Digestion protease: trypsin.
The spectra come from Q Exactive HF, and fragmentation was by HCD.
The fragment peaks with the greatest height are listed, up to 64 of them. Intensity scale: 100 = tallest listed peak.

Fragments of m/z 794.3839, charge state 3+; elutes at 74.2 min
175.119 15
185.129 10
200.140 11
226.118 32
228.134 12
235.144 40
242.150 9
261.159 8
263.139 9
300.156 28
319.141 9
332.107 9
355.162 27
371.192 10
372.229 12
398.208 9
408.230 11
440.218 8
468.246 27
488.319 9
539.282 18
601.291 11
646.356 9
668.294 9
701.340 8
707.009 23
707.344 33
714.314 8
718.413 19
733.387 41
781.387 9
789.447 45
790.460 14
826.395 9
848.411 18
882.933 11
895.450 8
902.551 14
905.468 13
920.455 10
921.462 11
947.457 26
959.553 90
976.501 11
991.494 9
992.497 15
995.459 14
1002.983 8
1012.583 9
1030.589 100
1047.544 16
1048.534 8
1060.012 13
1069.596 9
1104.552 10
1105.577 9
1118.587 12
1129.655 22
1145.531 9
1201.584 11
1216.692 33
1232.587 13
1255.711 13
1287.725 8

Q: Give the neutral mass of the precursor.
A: Neutral mass: 2380.130 Da; formula: (m/z − 1.00728) × 3.

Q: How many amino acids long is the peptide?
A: Number of residues: 20.

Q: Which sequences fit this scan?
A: YVPQELMDTWAAKDPLDNFK (0.90)

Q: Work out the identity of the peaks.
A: y3 = 408.230; y6 = 733.387; y7 = 848.411; y8 = 976.501; y9 = 1047.544; y10 = 1118.587; y14++ = 826.395; y15++ = 882.933; y16++ = 947.457; y18++ = 1060.012; y18+++ = 707.009; b2 = 263.139; y17-NH3++ = 1002.983; a2 = 235.144; internal-PQE = 355.162; internal-QEL = 371.192; internal-PQEL = 468.246; internal-PQELMD = 714.314; y18+++ isotope = 707.344